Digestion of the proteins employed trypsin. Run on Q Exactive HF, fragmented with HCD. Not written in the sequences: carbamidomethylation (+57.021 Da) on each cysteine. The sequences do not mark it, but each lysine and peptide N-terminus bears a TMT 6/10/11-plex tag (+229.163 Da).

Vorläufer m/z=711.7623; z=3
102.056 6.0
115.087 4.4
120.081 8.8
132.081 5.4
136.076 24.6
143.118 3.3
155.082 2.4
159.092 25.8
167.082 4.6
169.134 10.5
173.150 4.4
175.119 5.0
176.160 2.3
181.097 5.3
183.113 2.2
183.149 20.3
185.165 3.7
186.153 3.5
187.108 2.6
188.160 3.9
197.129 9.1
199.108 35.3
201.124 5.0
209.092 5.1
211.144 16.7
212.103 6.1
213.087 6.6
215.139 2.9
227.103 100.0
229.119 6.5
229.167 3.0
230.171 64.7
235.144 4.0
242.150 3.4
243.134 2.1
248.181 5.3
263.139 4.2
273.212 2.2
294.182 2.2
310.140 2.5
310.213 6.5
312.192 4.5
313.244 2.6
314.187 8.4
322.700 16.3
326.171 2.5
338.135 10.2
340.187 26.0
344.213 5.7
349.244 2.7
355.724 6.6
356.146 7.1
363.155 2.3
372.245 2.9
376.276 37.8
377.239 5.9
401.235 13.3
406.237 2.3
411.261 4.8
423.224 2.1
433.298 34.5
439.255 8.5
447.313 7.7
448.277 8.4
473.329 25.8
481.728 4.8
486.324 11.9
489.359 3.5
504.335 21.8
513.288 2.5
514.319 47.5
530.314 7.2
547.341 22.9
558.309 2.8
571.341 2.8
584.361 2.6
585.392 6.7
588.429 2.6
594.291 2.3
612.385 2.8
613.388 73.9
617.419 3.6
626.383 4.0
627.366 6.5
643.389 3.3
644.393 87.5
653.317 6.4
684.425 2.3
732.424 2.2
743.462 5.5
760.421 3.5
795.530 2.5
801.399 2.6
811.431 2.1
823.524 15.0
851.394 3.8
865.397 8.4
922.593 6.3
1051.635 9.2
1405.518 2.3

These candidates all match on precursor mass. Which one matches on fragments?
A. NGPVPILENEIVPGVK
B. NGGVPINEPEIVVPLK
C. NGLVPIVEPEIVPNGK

Selected: C, NGLVPIVEPEIVPNGK.

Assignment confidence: very strong
Annotation:
102.056 Imm-E
230.171 whole tag
310.213 internal LVP
314.187 y4-NH3++
322.700 y4++
326.171 internal VEP
338.135 internal EPE-H2O
340.187 internal PEI
344.213 b1
356.146 internal EPE
376.276 y1
401.235 b2
433.298 y2
439.255 internal PIVE
486.324 a3
514.319 b3
530.314 y3-NH3
547.341 y3
585.392 a4
613.388 b4
626.383 y4-H2O
627.366 y4-NH3
644.393 y4
743.462 y5
795.530 a6
823.524 b6
922.593 b7
1051.635 b8